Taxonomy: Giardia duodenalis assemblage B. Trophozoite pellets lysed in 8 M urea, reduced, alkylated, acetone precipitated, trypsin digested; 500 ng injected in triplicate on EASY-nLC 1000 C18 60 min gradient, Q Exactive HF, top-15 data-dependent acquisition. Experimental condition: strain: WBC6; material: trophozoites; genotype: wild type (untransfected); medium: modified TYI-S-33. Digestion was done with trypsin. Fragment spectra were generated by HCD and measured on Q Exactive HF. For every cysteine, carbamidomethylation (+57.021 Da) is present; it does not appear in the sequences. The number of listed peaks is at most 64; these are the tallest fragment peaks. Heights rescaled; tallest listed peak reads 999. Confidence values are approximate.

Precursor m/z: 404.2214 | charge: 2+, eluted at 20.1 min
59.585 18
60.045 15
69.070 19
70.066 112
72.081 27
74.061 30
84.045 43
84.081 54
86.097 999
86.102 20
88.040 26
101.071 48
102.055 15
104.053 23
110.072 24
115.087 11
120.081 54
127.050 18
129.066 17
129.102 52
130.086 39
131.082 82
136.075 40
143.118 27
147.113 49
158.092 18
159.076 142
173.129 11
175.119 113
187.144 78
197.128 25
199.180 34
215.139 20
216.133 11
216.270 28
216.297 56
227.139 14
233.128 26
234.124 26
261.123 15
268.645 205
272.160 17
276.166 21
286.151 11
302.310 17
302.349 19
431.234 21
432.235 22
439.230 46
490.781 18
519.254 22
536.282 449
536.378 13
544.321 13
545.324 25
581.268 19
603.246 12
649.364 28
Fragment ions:
175.119,y(1) +R
276.166,y(2) +T
439.230,y(3) +Y
536.282,y(4) +P
268.645,y(4) 2+
649.364,y(5) +I
159.076,b(2) +SA
272.160,b(3) +I
158.092,y(1)-NH3
519.254,y(4)-NH3
60.045,a(1)
131.082,a(2)
233.128,internal PY-CO
261.123,internal PY
70.066,imm(P)
74.061,imm(T)
86.097,imm(L/I)
136.075,imm(Y)
Assignment: SAIPYTR
ID confidence: secure, 99%
Mods: none; Molecular formula: C36H58N10O11; Calculated monoisotopic mass: 806.4287 Da; Intensity explained: 69%; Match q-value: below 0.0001; Protein: SSU ribosomal protein S15P/S13 (QR46_1301, A0A132NXC2); Residues: 14-20; Taxon: Giardia duodenalis; Precursor neutral mass: 806.428 Da